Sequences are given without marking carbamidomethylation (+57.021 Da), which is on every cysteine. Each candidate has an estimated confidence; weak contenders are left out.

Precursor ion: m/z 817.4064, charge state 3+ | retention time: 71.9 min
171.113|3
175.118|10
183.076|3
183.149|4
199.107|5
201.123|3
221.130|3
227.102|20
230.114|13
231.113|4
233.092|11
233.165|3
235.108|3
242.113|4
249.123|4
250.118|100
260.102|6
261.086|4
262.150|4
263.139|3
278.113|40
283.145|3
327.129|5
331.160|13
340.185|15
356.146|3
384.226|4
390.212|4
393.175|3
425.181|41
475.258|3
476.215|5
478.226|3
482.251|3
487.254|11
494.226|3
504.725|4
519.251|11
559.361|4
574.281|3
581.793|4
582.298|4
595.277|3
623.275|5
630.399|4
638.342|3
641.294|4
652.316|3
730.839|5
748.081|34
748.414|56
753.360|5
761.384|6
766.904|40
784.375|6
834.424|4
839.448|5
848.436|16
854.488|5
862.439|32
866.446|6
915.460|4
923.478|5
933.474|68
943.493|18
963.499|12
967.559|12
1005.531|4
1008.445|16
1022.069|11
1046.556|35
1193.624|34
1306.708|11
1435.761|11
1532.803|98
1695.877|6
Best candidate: NYFTSAAYPELFIATK[GG]EQSR [99%]
PTMs: a diglycine remnant of ubiquitin on K16
Explained intensity: 68%
Cleavages seen: 15 of 19
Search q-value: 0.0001
From protein: Interleukin-1 alpha (Il1a, P01582)
Location: 235-254
Measured neutral mass: 2449.197 Da
Fragment matches: a2 = 250.118, y12 = 1532.803, y7 = 933.474, b3 = 425.181, b2 = 278.113, y12 2+ = 766.904, y8 = 1046.556, y9 = 1193.624, y6 = 862.439, internal-PE = 227.102, y13 2+ = 848.436, internal-PEL = 340.185, internal-SAA = 230.114, internal-TSAA = 331.160, internal-PELF = 487.254, y11 = 1435.761, y10 = 1306.708, y4 = 519.251, y1 = 175.118, y5 = 761.384, b2-H2O = 260.102, y13 = 1695.877, internal-PE-CO = 199.107, y7-H2O = 915.460, y2 = 262.150, internal-FT = 249.123, b2-NH3 = 261.086, internal-FT-H2O = 231.113, y3 = 390.212, internal-SAAY = 393.175, internal-AY = 235.108

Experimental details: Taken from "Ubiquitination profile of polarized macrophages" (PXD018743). The sample was taken from Mus musculus. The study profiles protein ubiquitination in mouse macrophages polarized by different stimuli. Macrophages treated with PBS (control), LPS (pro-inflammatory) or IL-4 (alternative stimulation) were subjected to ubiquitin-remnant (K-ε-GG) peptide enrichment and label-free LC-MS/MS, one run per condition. Experimental condition: material: macrophages; treatment: lipopolysaccharide; extract: K-ε-GG ubiquitin remnant peptide enrichment. Proteolysis: trypsin. Fragmentation by HCD; spectra measured on Q Exactive.